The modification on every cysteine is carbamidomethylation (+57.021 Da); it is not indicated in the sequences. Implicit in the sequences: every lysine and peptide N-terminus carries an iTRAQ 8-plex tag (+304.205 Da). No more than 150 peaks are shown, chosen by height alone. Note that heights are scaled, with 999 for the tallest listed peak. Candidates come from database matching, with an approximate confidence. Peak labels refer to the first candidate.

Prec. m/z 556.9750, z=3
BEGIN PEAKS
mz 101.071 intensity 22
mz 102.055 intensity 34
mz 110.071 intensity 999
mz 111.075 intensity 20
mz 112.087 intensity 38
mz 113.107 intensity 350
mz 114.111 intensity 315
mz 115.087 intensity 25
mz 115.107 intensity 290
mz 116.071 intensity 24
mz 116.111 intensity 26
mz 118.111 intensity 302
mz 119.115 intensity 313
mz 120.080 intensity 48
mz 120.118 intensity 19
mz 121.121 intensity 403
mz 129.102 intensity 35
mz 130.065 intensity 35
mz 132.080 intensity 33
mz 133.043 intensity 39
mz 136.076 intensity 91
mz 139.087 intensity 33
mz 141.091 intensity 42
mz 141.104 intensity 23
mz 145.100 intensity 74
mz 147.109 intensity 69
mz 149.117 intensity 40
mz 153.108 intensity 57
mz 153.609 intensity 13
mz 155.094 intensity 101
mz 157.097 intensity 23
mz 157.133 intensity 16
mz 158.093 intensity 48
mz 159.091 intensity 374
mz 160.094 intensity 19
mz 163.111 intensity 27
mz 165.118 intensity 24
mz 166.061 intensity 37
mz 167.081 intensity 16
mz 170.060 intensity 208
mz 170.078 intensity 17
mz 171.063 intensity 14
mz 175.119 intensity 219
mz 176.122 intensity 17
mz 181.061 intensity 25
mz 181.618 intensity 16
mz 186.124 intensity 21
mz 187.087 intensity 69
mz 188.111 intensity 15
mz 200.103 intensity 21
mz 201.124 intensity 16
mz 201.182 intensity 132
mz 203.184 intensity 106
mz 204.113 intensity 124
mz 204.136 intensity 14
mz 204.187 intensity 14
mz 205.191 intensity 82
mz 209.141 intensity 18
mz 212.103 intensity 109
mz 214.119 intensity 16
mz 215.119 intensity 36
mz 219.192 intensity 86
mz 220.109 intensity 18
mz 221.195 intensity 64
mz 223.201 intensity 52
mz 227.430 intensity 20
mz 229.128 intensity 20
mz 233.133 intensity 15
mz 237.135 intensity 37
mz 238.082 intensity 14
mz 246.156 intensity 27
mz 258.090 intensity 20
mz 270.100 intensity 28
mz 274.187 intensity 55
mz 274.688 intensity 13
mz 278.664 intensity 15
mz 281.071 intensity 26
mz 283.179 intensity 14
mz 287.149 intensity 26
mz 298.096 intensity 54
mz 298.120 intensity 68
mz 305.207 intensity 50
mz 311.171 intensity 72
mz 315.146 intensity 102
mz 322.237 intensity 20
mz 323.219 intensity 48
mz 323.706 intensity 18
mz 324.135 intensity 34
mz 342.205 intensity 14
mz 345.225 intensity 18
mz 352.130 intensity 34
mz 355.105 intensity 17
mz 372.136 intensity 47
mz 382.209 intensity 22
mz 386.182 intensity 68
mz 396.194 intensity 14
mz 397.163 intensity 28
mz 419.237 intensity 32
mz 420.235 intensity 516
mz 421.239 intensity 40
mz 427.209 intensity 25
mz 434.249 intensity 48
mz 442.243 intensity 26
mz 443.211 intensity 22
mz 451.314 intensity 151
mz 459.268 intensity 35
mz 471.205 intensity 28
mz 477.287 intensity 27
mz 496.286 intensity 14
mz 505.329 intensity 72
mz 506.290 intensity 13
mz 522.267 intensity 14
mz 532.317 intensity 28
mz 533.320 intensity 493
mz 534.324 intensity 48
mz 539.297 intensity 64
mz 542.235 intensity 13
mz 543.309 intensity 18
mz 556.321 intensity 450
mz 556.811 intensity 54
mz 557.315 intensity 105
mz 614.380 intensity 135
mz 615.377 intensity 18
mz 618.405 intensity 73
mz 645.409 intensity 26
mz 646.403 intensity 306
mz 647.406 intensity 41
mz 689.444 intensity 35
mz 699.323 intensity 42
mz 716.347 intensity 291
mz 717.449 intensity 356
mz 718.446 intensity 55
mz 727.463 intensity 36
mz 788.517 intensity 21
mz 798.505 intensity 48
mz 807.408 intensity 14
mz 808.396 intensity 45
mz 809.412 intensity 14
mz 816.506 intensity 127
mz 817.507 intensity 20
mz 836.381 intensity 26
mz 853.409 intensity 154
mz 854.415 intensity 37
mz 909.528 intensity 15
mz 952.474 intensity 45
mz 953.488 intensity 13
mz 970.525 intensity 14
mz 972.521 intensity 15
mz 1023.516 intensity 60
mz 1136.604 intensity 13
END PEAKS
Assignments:
y(1): 175.12
y(2): 246.16
y(3): 345.23
y(4): 459.27
y(5)++: 278.66
y(6): 716.35
y(7): 853.41
y(7)++: 427.21
y(8): 952.47
y(9): 1023.52
y(10): 1136.60
b(1): 420.24
b(2): 533.32
b(3): 646.40
b(4): 717.45
b(5): 816.51
b(6)++: 477.29
y(1)-NH3: 158.09
y(2)-NH3: 229.13
y(4)-NH3: 442.24
y(5)-NH3: 539.30
y(6)-NH3: 699.32
y(7)-NH3: 836.38
b(5)-H2O: 798.51
a(2): 505.33
a(3): 618.41
a(5): 788.52
internal NV-CO: 186.12
internal VH-CO: 209.14
internal PN: 212.10
internal NV: 214.12
internal VH: 237.14
internal CP: 258.09
internal HC-CO: 270.10
internal HC: 298.10
internal PNV: 311.17
internal CPN: 372.14
internal PNVA: 382.21
internal VHC: 397.16
internal CPNV: 471.21
Imm-H: 110.07
Imm-R-NH3: 112.09
Imm-C(cam): 133.04
tag reporter: 113.11
tag reporter: 114.11
tag reporter: 115.11
tag reporter: 116.11
tag reporter: 118.11
tag reporter: 119.12
tag reporter: 120.12
tag reporter: 121.12
Imm-H iso1: 111.08
y(1) iso1: 176.12
b(1) iso1: 421.24
b(2) iso1: 534.32
b(3) iso1: 647.41
b(4) iso1: 718.45
b(5) iso1: 817.51
y(7) iso1: 854.42
ID: DLIAVHCPNVAR 99%
Mods: only the fixed ones; Molecular formula: C65[13C]7H121N22[15N]O20S; Precursor error: -3.1 ppm; Intensity explained: 61%; Bond coverage: 11 of 11; Observed mass: 1667.903 Da; Residues the ladder does not order: none

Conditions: The sample was prepared from Capra hircus. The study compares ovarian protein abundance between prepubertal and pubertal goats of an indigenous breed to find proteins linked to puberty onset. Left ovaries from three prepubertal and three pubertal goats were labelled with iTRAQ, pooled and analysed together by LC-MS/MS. Recorded for this sample: strain: Anhui white goat; material: ovary; itraq mix: prepubertal and pubertal ovaries. Digestion enzyme: trypsin. The instrument was Q Exactive HF.